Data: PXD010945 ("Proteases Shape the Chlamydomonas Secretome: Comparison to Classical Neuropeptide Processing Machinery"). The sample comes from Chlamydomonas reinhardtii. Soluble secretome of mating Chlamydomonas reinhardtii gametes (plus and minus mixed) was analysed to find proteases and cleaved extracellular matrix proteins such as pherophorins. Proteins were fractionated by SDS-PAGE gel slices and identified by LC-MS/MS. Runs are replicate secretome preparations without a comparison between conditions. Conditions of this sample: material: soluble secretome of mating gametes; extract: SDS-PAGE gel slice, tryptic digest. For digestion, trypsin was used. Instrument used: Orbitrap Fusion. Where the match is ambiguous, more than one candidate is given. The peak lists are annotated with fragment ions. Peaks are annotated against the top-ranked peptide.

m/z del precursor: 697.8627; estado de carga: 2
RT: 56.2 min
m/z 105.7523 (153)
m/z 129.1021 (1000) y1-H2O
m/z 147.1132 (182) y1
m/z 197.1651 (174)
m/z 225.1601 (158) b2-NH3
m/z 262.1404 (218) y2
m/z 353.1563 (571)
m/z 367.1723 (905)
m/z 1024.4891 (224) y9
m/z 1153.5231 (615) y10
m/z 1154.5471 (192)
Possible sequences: {"KLEAGEYQLTDK": "highly likely"}
Modified residues: none
Molecular formula: C61H99N15O22
Bonds covered: 4 of 11
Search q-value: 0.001
Neutral mass: 1393.711 Da
Order not fixed by the main ion series: K1-L2, A4-T10